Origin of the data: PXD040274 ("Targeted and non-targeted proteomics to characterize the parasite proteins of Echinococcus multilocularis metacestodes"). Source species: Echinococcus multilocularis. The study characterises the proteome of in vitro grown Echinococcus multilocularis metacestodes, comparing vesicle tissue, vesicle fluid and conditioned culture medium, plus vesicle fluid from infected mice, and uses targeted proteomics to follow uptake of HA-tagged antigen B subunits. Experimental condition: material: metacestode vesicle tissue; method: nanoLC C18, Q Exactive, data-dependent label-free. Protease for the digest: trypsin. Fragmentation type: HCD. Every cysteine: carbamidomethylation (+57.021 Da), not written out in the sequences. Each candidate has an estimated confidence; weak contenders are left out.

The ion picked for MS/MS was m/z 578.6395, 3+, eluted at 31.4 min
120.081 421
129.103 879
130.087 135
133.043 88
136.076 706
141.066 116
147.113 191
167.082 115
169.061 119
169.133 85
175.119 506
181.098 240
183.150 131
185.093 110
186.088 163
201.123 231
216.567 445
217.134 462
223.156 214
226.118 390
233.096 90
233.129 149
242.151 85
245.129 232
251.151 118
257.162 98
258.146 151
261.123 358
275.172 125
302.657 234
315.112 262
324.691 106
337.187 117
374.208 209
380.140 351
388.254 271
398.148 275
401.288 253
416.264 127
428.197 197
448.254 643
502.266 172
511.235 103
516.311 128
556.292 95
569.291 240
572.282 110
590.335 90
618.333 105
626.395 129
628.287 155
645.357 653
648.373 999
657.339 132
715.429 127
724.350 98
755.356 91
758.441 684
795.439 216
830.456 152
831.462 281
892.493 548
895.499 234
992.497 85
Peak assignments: 147.113 (y1); 275.172 (y2); 388.254 (y3); 648.373 (y5); 324.691 (y5++); 795.439 (y6); 892.493 (y7); 186.088 (b2); 628.287 (b6); 129.103 (y1-H2O); 130.087 (y1-NH3); 257.162 (y2-H2O); 258.146 (y2-NH3); 169.061 (b2-NH3); 226.118 (b5-NH3++); 724.350 (b7-NH3); 315.112 (int PGC); 374.208 (int PYL); 428.197 (int PGCL); 502.266 (int PYLQ); 618.333 (int PFPYL); 120.081 (imm(F)); 133.043 (imm(C(cam))); 136.076 (imm(Y))
Best match: ANKPGCLTPFPYLQK
Certainty: secure
Mods: only the fixed ones | Molecular formula: C80H124N20O21S | Mass error: -0.2 ppm | Explained intensity: 43% | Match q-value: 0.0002 | Source protein: Glutathione S transferase (EmuJ_000685900, A0A068Y7Y4) | Protein positions: 167-181 | Protein's organism: Echinococcus multilocularis | Order not fixed by the main ion series: A1-N2, K3-C6, L7-T8, P11-Y12